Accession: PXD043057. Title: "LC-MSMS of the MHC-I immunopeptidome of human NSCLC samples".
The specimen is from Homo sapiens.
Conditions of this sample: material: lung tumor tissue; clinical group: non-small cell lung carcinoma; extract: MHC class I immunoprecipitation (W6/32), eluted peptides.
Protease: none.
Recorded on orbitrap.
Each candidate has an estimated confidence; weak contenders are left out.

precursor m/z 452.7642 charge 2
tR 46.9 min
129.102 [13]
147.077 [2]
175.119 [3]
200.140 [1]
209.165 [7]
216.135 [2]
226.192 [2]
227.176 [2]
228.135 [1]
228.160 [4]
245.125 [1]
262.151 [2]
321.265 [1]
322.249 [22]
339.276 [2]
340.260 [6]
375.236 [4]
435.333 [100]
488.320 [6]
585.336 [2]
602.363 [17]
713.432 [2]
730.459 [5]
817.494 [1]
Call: SSKNIISR
Certainty: near certain
Could also be: none close
PTMs: none | Formula: C37H69N13O13 | Calculated mass: 903.5138 Da | Error: +0.1 ppm | Share of listed intensity explained: 21% | Backbone bonds with an ion: 7 of 7 | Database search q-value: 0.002 | Source protein: Protein SPT2 homolog (SPTY2D1, Q68D10) | Residues: 543-550 | Residues the ladder does not order: none
Fragment matches:
129.102 [13] ?
147.077 [2] a2
175.119 [3] y1
200.140 [1] ?
209.165 [7] ?
216.135 [2] ?
226.192 [2] ?
227.176 [2] ?
228.135 [1] ?
228.160 [4] ?
245.125 [1] y2-17
262.151 [2] y2
321.265 [1] ?
322.249 [22] ?
339.276 [2] ?
340.260 [6] ?
375.236 [4] y3
435.333 [100] ?
488.320 [6] y4
585.336 [2] y5-17
602.363 [17] y5
713.432 [2] y6-17
730.459 [5] y6
817.494 [1] y7